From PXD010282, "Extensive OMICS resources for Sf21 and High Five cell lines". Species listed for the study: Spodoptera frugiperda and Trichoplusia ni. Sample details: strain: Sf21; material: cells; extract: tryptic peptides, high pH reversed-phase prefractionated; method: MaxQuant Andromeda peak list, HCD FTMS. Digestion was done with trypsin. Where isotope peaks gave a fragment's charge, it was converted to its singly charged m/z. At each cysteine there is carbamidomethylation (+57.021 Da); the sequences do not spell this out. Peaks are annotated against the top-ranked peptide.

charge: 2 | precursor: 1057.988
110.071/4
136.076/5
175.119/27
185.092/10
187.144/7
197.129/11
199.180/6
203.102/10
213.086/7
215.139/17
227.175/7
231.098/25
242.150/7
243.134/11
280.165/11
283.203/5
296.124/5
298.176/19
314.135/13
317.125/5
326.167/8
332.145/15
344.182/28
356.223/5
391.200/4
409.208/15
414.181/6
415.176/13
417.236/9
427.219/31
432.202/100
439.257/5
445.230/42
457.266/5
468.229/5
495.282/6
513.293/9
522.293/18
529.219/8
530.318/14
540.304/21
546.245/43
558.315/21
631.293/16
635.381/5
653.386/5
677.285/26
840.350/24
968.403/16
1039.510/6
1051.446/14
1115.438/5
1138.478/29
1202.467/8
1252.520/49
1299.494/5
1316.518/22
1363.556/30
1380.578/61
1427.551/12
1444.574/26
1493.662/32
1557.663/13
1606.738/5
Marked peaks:
136.076,imm(Y)
175.119,y1
185.092,TT-H2O internal
187.144,a2
197.129,b2-H2O
199.180,LI-CO internal
203.102,TT internal
213.086,TE-H2O internal
215.139,b2
227.175,LI internal
231.098,TE internal
242.150,IQ internal
243.134,EL internal
298.176,b3-H2O
314.135,TTE-H2O internal
326.167,TEL-H2O internal
332.145,TTE internal
344.182,TEL internal
356.223,ELI internal
415.176,y3-NH3
417.236,a4
427.219,b4-H2O
432.202,y3
445.230,b4
457.266,TELI internal
529.219,y4-NH3
530.318,a5
540.304,b5-H2O
546.245,y4
558.315,b5
653.386,b6-H2O
677.285,y5
840.350,y6
968.403,y7
1051.446,y8-CH4SO
1115.438,y8
1138.478,y9-CH4SO
1202.467,y9
1252.520,y10-CH4SO
1299.494,y10-NH3
1316.518,y10
1380.578,y11-CH4SO
1427.551,y11-NH3
1444.574,y11
1493.662,y12-CH4SO
1557.663,y12
1606.738,y13-CH4SO
Candidate peptides: {"LTTELIQNSM(+15.99)QYMNPCR": "secure, 99%"}
Monoisotopic mass: 2113.9595 Da; Share of listed intensity explained: 85%